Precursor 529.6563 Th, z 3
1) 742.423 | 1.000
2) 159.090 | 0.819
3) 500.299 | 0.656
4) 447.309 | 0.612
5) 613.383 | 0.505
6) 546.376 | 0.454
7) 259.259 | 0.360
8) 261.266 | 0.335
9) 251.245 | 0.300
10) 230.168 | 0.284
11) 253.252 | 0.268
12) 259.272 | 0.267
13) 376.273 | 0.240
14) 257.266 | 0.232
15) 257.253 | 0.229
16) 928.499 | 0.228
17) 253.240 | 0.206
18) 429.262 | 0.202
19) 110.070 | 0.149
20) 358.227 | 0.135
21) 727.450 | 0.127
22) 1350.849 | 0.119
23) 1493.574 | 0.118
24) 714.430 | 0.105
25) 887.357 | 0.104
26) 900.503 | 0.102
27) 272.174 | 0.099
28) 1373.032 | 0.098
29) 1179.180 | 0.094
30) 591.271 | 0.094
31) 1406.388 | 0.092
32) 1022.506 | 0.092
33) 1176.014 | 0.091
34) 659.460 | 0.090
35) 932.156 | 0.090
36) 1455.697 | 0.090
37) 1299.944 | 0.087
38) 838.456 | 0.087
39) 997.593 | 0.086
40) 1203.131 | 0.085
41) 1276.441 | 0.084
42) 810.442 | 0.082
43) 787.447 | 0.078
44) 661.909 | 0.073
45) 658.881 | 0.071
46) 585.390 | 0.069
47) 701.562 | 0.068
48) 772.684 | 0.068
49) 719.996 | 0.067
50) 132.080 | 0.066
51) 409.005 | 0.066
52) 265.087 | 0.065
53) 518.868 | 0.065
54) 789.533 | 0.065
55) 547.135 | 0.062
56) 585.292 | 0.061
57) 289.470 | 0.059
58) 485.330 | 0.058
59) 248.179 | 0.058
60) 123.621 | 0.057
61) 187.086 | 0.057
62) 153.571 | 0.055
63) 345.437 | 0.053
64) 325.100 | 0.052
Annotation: y1 = 376.273 | y2 = 447.309 | y3 = 546.376 | y4 = 659.460 | b1 = 358.227 | b2 = 429.262 | b3 = 500.299 | b4 = 613.383 | b5 = 742.423 | b6 = 928.499 | a4 = 585.390 | a5 = 714.430 | a6 = 900.503 | W immonium = 159.090 | intact tag = 230.168
Shortlist: {"(+229.16)-QAAIEWLVAK(+229.16)": 0.99}
Mods: a TMT 6/10/11-plex tag on the N-terminus and a TMT 6/10/11-plex tag on K10 | Molecular formula: C69[13C]8H125N15[15N]2O18 | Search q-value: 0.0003 | Species: Mytilus galloprovincialis | Precursor neutral mass: 1585.947 Da | Order not shown by the fragments: none

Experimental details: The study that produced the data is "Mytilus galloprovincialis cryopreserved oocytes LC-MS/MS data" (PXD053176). Sample source (organism): Mytilus galloprovincialis. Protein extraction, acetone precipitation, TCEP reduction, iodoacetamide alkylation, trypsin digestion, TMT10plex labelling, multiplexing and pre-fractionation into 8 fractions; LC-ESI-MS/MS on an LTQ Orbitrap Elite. Sample conditions: material: oocytes; multiplexed conditions: seawater control, DMSO 1.5 M, ethylene glycol 1.5 M, each cryoprotectant with flash freezing or monitored slow freezing; fraction: 7. Cleavage enzyme: trypsin. The instrument in this experiment was LTQ Orbitrap Elite.